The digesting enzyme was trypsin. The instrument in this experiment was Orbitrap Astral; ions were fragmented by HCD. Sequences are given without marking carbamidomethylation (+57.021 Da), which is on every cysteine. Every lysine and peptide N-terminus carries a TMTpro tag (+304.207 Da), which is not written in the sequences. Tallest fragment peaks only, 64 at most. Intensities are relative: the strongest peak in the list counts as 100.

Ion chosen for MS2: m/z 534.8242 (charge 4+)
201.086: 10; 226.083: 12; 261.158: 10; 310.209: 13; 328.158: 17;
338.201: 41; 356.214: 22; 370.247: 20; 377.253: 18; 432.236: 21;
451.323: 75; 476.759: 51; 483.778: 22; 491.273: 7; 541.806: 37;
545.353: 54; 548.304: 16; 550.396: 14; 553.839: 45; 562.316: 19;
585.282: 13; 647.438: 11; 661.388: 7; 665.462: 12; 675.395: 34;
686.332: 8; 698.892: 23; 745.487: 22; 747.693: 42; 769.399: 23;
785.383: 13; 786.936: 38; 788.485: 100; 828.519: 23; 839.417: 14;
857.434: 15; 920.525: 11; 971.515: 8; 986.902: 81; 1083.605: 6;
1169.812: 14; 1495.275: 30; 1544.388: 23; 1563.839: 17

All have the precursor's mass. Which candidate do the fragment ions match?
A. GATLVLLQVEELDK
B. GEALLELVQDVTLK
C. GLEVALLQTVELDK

Chosen: B (GEALLELVQDVTLK). Matched ions (b and y): 1 for A, 7 for B and 1 for C.

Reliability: 0.99
What each peak is:
- b5, 788.485
- y1, 451.323
- y7(2+), 553.839
- b4, 675.395
- b3, 562.316
- y3, 665.462
- y3-18, 647.438
- b2, 491.273